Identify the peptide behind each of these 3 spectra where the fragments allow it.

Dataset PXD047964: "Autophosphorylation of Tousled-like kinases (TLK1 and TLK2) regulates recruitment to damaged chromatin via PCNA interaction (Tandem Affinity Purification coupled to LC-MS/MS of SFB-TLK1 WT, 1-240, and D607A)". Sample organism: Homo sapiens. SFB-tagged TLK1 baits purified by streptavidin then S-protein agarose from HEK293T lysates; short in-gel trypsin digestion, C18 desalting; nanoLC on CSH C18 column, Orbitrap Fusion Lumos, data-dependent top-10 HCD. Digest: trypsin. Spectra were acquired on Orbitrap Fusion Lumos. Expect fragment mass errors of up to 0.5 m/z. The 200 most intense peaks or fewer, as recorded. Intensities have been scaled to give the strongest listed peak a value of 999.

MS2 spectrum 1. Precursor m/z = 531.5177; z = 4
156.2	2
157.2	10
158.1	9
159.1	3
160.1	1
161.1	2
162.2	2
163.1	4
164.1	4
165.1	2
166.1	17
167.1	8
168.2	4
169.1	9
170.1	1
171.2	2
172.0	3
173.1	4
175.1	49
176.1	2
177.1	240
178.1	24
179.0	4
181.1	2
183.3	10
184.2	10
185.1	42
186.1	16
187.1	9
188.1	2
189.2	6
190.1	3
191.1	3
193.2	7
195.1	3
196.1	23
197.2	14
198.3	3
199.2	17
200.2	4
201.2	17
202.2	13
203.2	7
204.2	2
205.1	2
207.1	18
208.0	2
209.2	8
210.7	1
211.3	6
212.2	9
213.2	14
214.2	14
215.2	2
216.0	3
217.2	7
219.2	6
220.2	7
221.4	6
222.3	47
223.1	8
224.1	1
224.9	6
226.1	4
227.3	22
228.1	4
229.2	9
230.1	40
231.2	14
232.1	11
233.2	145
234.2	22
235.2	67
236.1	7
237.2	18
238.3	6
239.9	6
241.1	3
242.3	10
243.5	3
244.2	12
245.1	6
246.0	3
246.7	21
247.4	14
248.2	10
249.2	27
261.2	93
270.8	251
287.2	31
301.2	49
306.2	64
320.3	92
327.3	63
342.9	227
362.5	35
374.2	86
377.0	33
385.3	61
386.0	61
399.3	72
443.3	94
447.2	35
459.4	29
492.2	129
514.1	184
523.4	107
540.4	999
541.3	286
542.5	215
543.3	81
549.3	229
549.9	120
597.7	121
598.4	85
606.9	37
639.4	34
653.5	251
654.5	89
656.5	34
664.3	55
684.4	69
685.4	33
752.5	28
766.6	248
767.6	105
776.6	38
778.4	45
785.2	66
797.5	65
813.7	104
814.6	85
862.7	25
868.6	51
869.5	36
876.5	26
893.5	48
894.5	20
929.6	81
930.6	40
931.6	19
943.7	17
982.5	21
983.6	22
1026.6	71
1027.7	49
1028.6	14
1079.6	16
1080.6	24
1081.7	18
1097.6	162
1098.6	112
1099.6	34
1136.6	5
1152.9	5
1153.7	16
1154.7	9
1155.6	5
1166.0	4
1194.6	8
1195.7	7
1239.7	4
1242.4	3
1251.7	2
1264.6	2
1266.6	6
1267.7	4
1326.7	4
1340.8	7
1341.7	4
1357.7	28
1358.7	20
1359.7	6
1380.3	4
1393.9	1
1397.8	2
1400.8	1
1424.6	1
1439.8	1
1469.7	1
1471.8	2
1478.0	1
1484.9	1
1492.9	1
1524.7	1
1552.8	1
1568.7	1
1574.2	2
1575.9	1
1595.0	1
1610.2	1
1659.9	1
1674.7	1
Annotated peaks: 175.1 (y1) | 306.2 (y2) | 443.3 (y3) | 222.3 (y3²⁺) | 540.4 (y4) | 270.8 (y4²⁺) | 653.5 (y5) | 327.3 (y5²⁺) | 766.6 (y6) | 929.6 (y7) | 1026.6 (y8) | 514.1 (y8²⁺) | 320.3 (b2) | 684.4 (b5) | 797.5 (b6) | 399.3 (b6²⁺) | 868.6 (b7) | 982.5 (b8) | 492.2 (b8²⁺) | 1097.6 (b9) | 549.3 (b9²⁺) | 597.7 (b10²⁺) | 1357.7 (b11) | 1080.6 (b9-NH3) | 342.9 (b5²⁺ or y8³⁺) | 523.4 (y4-NH3 or y13³⁺) | 541.3 (y4+i) | 654.5 (y5+i) | 685.4 (b5+i) | 767.6 (y6+i) | 869.5 (b7+i) | 930.6 (y7+i) | 1027.7 (y8+i) | 1081.7 (b9-NH3+i) | 1098.6 (b9+i) | 1358.7 (b11+i)
First choice: FD[+57.0215]VHQLANDPYLLPHMR
ID confidence: 45%
Also possible: FDVH[+57.0215]QLANDPYLLPHMR 25%
Localization is not certain.

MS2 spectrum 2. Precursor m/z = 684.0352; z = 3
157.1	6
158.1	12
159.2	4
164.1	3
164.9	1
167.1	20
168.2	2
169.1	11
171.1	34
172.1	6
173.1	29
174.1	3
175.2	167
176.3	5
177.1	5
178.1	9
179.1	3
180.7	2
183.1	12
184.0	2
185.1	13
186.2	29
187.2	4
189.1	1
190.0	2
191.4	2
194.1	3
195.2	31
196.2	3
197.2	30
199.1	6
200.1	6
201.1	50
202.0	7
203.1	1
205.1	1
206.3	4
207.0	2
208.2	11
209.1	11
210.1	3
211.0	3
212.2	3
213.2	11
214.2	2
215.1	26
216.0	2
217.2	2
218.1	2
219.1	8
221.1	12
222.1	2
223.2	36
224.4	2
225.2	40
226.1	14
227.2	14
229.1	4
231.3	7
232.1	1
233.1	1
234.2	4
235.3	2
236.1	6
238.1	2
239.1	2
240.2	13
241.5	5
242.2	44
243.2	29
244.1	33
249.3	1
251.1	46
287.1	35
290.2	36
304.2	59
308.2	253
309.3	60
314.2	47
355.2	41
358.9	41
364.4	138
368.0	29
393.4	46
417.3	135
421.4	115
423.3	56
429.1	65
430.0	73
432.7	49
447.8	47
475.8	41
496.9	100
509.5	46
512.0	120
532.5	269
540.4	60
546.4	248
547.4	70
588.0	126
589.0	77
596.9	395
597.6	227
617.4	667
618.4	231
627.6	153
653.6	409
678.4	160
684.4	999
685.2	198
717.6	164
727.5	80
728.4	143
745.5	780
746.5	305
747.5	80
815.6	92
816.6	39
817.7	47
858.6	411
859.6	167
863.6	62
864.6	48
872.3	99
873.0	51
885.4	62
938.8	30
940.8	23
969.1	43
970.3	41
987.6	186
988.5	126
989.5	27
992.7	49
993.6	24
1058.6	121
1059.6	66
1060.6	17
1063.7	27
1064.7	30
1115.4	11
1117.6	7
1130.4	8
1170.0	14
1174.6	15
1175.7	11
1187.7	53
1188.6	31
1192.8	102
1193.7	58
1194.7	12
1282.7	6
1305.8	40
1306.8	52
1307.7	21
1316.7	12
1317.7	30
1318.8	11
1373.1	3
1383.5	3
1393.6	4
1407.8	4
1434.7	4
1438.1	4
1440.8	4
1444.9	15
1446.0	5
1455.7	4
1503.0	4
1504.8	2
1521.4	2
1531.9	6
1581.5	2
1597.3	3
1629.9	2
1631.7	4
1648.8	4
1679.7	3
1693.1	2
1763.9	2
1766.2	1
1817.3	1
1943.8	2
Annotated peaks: 175.2 (y1) | 304.2 (y2) | 417.3 (y3) | 546.4 (y4) | 617.4 (y5) | 745.5 (y6) | 858.6 (y7) | 430.0 (y7²⁺) | 987.6 (y8) | 1058.6 (y9) | 1187.7 (y10) | 815.6 (y13²⁺) | 872.3 (y14²⁺) | 940.8 (y15²⁺) | 627.6 (y15³⁺) | 969.1 (y16²⁺) | 171.1 (b2) | 308.2 (b3) | 421.4 (b4) | 368.0 (b6²⁺) | 863.6 (b7) | 992.7 (b8) | 496.9 (b8²⁺) | 1063.7 (b9) | 532.5 (b9²⁺) | 1192.8 (b10) | 596.9 (b10²⁺) | 1305.8 (b11) | 653.6 (b11²⁺) | 717.6 (b12²⁺) | 817.7 (b14²⁺) | 938.8 (b16²⁺) | 287.1 (y2-NH3) | 727.5 (y6-H2O) | 728.4 (y6-NH3) | 290.2 (b3-H2O) | 588.0 (b10-H2O²⁺) | 393.4 (a4) | 678.4 (precursor-H2O³⁺) | 547.4 (y4+i) | 618.4 (y5+i) | 746.5 (y6+i) | 859.6 (y7+i) | 988.5 (y8+i) | 993.6 (b8+i) | 1059.6 (y9+i) | 1188.6 (y10+i) | 1193.7 (b10+i)
First choice: LGHLK[+57.0215]KEEAEIQAELER
ID confidence: 60%
Also possible: LGHLKK[+57.0215]EEAEIQAELER 30%
Localization is not certain.

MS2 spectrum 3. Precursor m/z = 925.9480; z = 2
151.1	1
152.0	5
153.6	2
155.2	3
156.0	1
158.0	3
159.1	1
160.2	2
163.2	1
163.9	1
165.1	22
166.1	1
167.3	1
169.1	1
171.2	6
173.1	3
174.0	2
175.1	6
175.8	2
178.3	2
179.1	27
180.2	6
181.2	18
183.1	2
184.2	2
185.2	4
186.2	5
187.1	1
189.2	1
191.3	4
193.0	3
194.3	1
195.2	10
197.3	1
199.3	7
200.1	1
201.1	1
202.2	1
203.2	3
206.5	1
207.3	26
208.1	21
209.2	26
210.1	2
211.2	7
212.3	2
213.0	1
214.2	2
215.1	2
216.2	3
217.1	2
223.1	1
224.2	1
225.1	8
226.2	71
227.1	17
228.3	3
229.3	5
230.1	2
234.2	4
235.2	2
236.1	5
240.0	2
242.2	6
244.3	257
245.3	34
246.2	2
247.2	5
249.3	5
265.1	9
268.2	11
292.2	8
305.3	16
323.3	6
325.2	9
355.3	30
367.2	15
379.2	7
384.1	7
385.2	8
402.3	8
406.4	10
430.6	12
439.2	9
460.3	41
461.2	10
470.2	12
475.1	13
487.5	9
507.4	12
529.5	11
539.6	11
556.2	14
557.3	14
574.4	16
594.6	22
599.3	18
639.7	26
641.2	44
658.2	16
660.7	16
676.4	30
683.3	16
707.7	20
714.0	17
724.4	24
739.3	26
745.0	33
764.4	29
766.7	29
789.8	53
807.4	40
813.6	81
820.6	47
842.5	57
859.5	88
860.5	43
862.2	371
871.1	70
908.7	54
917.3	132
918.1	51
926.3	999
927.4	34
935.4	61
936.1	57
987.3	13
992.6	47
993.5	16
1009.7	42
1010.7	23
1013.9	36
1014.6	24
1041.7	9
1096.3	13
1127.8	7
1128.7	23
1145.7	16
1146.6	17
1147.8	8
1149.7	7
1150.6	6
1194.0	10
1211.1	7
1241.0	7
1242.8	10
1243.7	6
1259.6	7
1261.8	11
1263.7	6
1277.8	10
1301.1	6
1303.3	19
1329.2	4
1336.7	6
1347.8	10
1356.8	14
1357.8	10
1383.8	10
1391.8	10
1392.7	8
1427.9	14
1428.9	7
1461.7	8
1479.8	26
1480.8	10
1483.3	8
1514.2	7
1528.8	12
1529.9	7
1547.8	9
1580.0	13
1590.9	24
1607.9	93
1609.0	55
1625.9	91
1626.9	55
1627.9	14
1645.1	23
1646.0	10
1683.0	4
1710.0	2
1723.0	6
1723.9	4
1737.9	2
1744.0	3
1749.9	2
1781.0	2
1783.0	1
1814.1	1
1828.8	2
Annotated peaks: none made
First choice: unknown